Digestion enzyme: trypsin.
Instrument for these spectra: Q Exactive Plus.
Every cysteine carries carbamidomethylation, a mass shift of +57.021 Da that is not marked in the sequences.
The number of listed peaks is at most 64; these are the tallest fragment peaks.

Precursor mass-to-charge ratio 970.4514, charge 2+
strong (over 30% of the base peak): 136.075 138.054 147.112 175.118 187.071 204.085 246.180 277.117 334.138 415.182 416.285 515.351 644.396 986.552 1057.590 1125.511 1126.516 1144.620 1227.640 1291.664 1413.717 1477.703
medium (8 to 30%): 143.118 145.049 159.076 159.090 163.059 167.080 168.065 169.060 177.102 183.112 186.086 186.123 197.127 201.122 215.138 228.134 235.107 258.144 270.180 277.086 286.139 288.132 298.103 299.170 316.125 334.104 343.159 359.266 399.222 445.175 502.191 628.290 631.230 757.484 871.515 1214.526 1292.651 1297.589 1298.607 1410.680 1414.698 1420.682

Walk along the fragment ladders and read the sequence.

Given a precursor m/z of 970.4514 and a charge of 2+, the neutral mass equals 1938.888 Da.

Stepping through the y ions from the C-terminus, beginning from water plus a proton (19.018):
y1 147.112: +128.094 = K
y2 246.180: +99.068 = V
y3 359.266: +113.086 = L/I
y4 416.285: +57.019 = G
y5 515.351: +99.066 = V
y6 644.396: +129.045 = E
y7 757.484: +113.088 = L/I
y8 871.515: +114.031 = N
y9 986.552: +115.037 = D
y10 1057.590: +71.038 = A
y11 1144.620: +87.030 = S
y12 1291.664: +147.044 = M(+15.99)
Remaining mass between the last y ion and MH+: 648.23 = unidentified residues

From a start of one proton (1.007), the b ions read from the N-terminal end:
b? 187.071: +186.064 = perhaps W, or A + D, or E + G (order unknown)
b? 334.138: +147.067 = F

Joining the ladders at b 334.138 and y 1291.664: 315.10 = unidentified residues

That gives <gap 186.064>F<gap 315.10>M(+15.99)SADNLEVGLVK; these steps do not settle the rest. Any L could be I.

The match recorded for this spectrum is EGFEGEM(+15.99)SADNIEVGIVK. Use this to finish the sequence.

186.064 Da is EG, whose residues add up to 186.064.
315.10 Da is EGE, whose residues add up to 315.107.
Peptide mass: 1938.888 Da (calculated).

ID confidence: firm, 99%
Labelled peaks:
y4	416.285
y11	1144.620
y5	515.351
y6	644.396
y2	246.180
b2	187.071
y9	986.552
y1	147.112
y14	1477.703
y10	1057.590
b3	334.138
int(FE)	277.117
y14-CH4SO	1413.717
y12	1291.664
int(NI)	228.134
b3-H2O	316.125
b5-H2O	502.191
y8	871.515
b2-H2O	169.060
int(GEM(+15.99))	334.104
int(IEVG)	399.222
y13	1420.682
a2	159.076
int(VGI)	270.180
int(EVG)	286.139
int(EM(+15.99))	277.086
y3	359.266
b4-H2O	445.175
b6-H2O	631.230
y7	757.484
int(DNI)	343.159